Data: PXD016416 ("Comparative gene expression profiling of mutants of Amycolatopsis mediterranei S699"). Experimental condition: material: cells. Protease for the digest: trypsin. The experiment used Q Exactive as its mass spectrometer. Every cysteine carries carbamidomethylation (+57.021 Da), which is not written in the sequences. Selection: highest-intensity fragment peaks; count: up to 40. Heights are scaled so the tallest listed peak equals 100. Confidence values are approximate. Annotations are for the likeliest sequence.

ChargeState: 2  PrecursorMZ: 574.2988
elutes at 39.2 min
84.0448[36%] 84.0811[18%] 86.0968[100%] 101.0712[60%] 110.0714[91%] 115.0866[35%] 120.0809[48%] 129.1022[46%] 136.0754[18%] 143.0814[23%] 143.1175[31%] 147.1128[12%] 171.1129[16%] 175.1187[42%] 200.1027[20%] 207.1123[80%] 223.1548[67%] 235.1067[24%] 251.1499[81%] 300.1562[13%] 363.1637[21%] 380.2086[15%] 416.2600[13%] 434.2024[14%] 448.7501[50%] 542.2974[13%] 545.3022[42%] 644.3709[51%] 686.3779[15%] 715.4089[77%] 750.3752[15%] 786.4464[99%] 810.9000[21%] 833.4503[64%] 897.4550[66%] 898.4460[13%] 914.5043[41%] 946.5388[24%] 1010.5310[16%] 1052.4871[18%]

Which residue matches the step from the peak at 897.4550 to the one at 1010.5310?
The interval measures 113.0760 and matches leucine or isoleucine (L/I), residue mass 113.0841.

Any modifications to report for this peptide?
Yes, the peptide is modified: oxidation on M7.

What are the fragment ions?
y1 +R 175.1187, y6 750.3752, y7 +F 897.4550, y8 +L 1010.5310, b2 +HL 251.1499, y6-CH4SO 686.3779, y7-CH4SO 833.4503, y8-CH4SO 946.5388, b3-H2O 380.2086, a2 223.1548, prec-CH4SO^2 542.2974, imm L/I 86.0968, imm H 110.0714, imm F 120.0809

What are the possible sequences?
HLFTVLM(+15.99)DR 0.99
Probable second peptide in the scan: SFQAAVEQLR, charge 2, m/z 574.81; its peaks: b2 235.1067, b3 363.1637, y3 416.2600, b4 434.2024, y4 545.3022, y5 644.3709, y6 715.4089, y7 786.4464, y8 914.5043